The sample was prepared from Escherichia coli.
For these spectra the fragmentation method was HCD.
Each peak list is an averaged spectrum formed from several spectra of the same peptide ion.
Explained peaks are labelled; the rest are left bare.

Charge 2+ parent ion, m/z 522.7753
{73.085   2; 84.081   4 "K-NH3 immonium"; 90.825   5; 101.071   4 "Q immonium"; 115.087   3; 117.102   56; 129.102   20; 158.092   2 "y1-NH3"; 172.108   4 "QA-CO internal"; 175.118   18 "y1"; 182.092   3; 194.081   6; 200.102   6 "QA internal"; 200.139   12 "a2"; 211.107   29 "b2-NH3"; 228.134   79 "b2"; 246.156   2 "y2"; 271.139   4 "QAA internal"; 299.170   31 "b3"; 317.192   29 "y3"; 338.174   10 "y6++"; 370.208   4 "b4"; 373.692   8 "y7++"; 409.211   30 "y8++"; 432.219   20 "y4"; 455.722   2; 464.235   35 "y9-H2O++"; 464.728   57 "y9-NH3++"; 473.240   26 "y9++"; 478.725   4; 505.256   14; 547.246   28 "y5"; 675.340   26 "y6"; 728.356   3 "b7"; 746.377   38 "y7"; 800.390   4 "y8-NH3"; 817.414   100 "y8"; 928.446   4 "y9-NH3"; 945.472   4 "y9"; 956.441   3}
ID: VQAAKDDAAR
Match confidence: 99%
Modified residues: none
Chemical formula: C42H73N15O16
Calculated mass: 1043.5360 Da
Share of listed intensity explained: 84%
Bond coverage: 9 of 9